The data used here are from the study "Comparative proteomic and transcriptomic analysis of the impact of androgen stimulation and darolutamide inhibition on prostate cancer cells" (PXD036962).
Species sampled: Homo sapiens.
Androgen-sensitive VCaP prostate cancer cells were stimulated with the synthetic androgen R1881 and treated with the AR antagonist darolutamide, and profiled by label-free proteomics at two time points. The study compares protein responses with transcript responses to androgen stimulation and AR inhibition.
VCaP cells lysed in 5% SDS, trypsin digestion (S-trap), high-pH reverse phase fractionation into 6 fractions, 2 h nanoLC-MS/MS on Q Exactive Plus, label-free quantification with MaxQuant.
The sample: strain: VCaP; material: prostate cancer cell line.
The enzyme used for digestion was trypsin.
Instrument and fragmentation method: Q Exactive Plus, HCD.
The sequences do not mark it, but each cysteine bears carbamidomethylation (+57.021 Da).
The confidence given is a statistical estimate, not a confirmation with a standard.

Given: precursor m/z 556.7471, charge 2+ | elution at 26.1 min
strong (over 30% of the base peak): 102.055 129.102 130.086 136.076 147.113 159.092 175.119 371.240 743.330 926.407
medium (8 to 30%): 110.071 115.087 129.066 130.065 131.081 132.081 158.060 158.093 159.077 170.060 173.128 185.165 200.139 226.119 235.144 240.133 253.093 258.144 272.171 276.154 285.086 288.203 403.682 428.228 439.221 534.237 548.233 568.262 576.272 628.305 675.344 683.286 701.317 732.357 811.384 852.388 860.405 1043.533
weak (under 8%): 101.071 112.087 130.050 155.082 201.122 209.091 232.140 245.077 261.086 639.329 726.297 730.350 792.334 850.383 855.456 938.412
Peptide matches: {"WDKDEYEK": 0.99}
Modified residues: none; Calculated monoisotopic mass: 1111.4822 Da; Precursor error: -2.3 ppm; Matched intensity: 42%; Cleavages seen: 7 of 7; Taxon: Homo sapiens; Observed mass: 1111.480 Da
Peak identities: y_1-H2O (129.102); immonium W (159.092); y_1 (147.113); immonium Y (136.076); y_1-NH3 (130.086); y_7 (926.407); immonium E (102.055); y_5 (683.286); y_2-H2O (258.144); y_6 (811.384); y_2 (276.154); y_3 (439.221); y_4 (568.262); precursor-NH3^2 (548.233)